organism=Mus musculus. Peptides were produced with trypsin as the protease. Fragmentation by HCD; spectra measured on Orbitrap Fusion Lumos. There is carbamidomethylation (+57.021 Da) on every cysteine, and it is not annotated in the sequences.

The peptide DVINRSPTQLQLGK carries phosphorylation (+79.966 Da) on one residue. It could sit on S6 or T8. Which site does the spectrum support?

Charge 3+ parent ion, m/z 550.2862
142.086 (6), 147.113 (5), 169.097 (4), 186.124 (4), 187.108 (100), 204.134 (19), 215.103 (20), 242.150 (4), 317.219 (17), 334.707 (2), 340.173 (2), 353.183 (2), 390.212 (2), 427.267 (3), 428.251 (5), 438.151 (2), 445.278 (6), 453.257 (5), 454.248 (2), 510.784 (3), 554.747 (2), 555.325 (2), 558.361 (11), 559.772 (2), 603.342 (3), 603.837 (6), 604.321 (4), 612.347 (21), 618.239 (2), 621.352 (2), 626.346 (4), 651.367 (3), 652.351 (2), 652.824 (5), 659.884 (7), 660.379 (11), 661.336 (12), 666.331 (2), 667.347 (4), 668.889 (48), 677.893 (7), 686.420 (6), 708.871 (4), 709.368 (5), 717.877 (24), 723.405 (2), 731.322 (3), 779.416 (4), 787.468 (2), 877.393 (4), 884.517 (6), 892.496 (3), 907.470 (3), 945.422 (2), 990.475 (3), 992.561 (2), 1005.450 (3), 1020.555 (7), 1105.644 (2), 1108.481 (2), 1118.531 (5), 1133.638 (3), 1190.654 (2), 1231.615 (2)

y_7 at 787.468 and y_8 at 884.517 will fit S6 but will not fit T8. S6 is the site: DVINRS[+79.9663]PTQLQLGK.

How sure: 99%
Fragment matches:
mz,ion
187.108,a_2
668.889,y_12-H3PO4++
717.877,y_12++
612.347,y_11-H3PO4++
215.103,b_2
204.134,y_2
317.219,y_3
661.336,y_11++
558.361,y_5
445.278,y_4
686.420,y_6
884.517,y_8
147.113,y_1
428.251,y_4-NH3
709.368,y_12-NH3++
652.824,y_11-NH3++
186.124,y_2-H2O
242.150,int QL
708.871,y_12-H2O++
667.347,b_6-H3PO4
427.267,y_4-H2O
555.325,y_10-H3PO4++
945.422,b_8-H2O
787.468,y_7
438.151,int NRS[+79.9663]